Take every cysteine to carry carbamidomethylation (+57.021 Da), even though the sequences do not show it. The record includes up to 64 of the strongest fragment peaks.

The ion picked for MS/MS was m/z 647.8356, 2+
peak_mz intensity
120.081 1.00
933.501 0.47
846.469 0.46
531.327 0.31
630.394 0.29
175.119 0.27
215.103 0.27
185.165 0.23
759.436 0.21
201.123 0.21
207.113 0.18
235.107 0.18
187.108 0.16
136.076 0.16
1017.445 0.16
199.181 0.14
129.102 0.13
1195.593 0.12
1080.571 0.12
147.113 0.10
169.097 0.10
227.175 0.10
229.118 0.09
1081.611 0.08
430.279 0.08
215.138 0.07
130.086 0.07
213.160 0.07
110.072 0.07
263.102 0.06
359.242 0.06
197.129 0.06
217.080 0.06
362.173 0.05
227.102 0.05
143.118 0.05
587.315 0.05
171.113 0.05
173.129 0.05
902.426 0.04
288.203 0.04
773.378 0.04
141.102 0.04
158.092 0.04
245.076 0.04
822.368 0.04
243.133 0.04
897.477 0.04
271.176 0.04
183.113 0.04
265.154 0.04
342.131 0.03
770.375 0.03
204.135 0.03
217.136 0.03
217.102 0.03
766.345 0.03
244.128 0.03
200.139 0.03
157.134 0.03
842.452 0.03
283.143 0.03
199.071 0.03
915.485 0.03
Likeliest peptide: VDFSSEVTAALR (high)
Modified residues: none | Molecular formula: C56H91N15O20 | Precursor mass error: +0.1 ppm | Intensity explained: 68% | Backbone bonds with an ion: 11 of 11 | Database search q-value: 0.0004 | Termini: one end was not made by the enzyme | Stretches of unproven order: none
Annotated peaks: imm F 120.081; y1-NH3 158.092; internal VT-CO 173.129; y1 175.119; internal VT-H2O 183.113; a2 187.108; internal SE-H2O 199.071; internal VT 201.123; internal FS-CO 207.113; b2 215.103; internal SE 217.080; internal EV 229.118; internal FS 235.107; internal TAA 244.128; internal DF 263.102; y2-NH3 271.176; y2 288.203; y3 359.242; b3 362.173; y4 430.279; y5 531.327; y6 630.394; y7 759.436; y8 846.469; y9-H2O 915.485; y9 933.501; y10 1080.571; y11 1195.593

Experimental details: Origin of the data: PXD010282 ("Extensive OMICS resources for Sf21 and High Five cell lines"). The study's record names Spodoptera frugiperda and Trichoplusia ni. Experimental condition: strain: Sf21; material: cells; extract: tryptic peptides, high pH reversed-phase prefractionated; method: MaxQuant Andromeda peak list, HCD FTMS. The protease used was trypsin. The software merged each recognised isotope cluster into one peak at charge 1.